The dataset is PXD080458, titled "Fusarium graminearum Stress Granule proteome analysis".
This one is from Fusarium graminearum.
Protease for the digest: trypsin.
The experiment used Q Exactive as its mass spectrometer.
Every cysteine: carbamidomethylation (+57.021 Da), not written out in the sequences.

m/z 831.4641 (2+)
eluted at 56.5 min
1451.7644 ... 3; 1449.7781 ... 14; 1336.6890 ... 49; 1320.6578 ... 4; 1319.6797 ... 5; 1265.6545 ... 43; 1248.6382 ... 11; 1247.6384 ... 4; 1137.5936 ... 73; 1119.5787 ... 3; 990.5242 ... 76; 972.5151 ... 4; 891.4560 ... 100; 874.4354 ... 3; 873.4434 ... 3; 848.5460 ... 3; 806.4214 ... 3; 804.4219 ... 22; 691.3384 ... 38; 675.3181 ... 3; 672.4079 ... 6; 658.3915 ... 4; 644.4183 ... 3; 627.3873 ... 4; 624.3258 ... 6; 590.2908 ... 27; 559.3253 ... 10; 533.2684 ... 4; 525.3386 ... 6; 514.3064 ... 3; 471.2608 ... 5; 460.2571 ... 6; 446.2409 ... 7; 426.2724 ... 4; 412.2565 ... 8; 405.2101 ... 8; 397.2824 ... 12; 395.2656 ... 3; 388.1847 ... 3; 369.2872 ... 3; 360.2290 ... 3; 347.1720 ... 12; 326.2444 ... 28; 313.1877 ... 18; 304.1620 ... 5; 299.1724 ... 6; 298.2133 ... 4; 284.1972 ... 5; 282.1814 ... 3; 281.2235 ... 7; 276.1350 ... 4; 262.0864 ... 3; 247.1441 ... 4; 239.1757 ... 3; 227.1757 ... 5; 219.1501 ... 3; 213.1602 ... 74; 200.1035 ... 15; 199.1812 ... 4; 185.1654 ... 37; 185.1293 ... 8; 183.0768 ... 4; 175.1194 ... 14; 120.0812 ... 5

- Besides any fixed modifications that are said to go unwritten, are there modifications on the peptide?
  None to report.

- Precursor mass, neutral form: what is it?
  Neutral mass: 1660.914 Da; formula: (m/z − 1.00728) × 2.

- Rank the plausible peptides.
  VLIAQFVSLTGQTER
Confidence: firm

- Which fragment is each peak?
  y8 891.4560
y9 990.5242
b2 213.1602
y10 1137.5936
y12 1336.6890
y11 1265.6545
y6 691.3384
a2 185.1654
b3 326.2444
y5 590.2908
y7 804.4219
IAQ internal 313.1877
AQ internal 200.1035
y13 1449.7781
y1 175.1194
b4 397.2824
AQF internal 347.1720
IA internal 185.1293
y3 405.2101
AQFV internal 446.2409
y11-H2O²⁺ 624.3258
b6 672.4079
IAQF internal 460.2571
b5 525.3386
Imm-F 120.0812
y2 304.1620
LI internal 227.1757
QF internal 276.1350
y11-H2O 1247.6384
y4 533.2684
LIA internal 298.2133
LIAQ internal 426.2724
LI-CO internal 199.1812
FV internal 247.1441
y9-H2O 972.5151
y8-NH3 874.4354
FV-CO internal 219.1501
y8-H2O 873.4434
a6 644.4183
y10-H2O 1119.5787
a4 369.2872
y3-NH3 388.1847

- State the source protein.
  Defective in cullin neddylation protein (FUG_LOCUS477400, A0A4E9EHT8, Gibberella zeae), residues 11 to 25.

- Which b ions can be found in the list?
  b2, b3, b4, b5 and b6.